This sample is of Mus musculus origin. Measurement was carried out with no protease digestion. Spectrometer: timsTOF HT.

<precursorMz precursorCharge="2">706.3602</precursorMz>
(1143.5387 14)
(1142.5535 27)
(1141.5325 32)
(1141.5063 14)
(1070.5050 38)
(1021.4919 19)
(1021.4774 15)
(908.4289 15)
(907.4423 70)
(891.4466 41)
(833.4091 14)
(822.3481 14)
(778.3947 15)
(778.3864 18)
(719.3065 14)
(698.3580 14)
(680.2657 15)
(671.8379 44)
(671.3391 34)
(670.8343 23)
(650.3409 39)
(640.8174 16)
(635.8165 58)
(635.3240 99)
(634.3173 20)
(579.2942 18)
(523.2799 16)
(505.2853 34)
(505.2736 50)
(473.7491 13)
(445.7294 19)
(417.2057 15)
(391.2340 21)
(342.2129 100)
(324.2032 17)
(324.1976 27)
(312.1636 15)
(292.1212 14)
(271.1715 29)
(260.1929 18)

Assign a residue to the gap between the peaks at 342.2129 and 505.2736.
The spacing comes out at 163.0607. That corresponds to tyrosine (Y), residue mass 163.0633.

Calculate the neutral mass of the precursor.
With 1.00728 as the proton mass, (m/z − 1.00728) × 2 = 1410.706 Da.

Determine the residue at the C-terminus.
K, that is, lysine.

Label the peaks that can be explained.
260.1929 = y2 +LK, 391.2340 = y3 +M, 579.2942 = y5 +GM, 650.3409 = y6 +A, 778.3947 = y7 +Q, 907.4423 = y8 +E, 1070.5050 = y9 +Y, 1141.5325 = y10 +A, 635.3240 = y11 2+ +K, 670.8343 = y12 2+ +A, 271.1715 = b3 +AAK, 342.2129 = b4 +A, 505.2736 = b5 +Y, 634.3173 = b6 +E, 833.4091 = b8 +QA, 417.2057 = b8 2+, 445.7294 = b9 2+ +G, 1021.4774 = b10 +M, 324.2032 = b4-H2O, 671.3391 = y12 2+ M+1, 671.8379 = y12 2+ M+2

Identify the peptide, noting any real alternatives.
AAKAYEQAGMMLK (confident)